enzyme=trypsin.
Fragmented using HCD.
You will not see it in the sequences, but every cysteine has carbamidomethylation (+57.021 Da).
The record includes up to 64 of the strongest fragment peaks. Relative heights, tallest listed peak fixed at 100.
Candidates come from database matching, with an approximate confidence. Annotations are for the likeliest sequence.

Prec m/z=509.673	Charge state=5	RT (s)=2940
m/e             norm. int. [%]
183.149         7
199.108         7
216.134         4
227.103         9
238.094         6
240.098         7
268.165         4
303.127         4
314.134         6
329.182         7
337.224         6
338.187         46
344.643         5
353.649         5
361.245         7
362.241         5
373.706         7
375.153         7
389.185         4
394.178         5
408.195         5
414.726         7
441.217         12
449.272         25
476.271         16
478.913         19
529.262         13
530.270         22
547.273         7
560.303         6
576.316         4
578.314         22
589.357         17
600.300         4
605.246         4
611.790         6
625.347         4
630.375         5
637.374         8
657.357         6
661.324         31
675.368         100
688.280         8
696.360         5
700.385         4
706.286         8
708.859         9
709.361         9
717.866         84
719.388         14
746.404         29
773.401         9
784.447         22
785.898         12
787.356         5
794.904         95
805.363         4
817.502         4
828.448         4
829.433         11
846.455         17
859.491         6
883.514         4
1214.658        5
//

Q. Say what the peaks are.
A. 362.24 -> y3 +SKK, 449.27 -> y4 +S, 578.31 -> y5 +E, 675.37 -> y6 +P, 338.19 -> y6^2+, 746.40 -> y7 +A, 373.71 -> y7^2+, 859.49 -> y8 +I, 238.09 -> b2 +(+43.01)-GH, 375.15 -> b3 +H, 605.25 -> b5 +TE, 303.13 -> b5^2+, 706.29 -> b6 +T, 353.65 -> b6^2+, 805.36 -> b7 +V, 611.79 -> b10^2+ +FNR, 408.20 -> b10^3+, 661.32 -> b11^2+ +V, 441.22 -> b11^3+, 717.87 -> b12^2+ +L, 478.91 -> b12^3+, 794.90 -> b14^2+ +PG, 530.27 -> b14^3+, 216.13 -> y4-18^2+, 560.30 -> y5-18, 657.36 -> y6-18, 329.18 -> y6-18^2+, 688.28 -> b6-18, 344.64 -> b6-18^2+, 787.36 -> b7-18, 394.18 -> b7-18^2+, 708.86 -> b12-18^2+, 785.90 -> b14-18^2+, 199.11 -> int. PE-28, 227.10 -> int. PE, 268.17 -> int. LPG, 314.13 -> int. PES, 529.26 -> int. PESSK, 709.36 -> b12-18^2+ isotope

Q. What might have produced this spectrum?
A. (+43.01)-GHHTETVFNRVLPGPIAPESSKK
Chance of being right: 0.99
Other possibilities: n/a

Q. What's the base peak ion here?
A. That's y6 at m/z 675.368, in other words the last 6 residues (PESSKK), charge 1+.

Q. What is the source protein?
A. Chromodomain-helicase-DNA-binding protein 8 (CHD8, Q9HCK8), residues 2395 to 2417.

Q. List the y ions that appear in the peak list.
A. y3, y4, y5, y6, y7 and y8.

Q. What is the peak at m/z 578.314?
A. The peak at m/z 578.314 belongs to y5, i.e. the last 5 residues (ESSKK), charge 1+.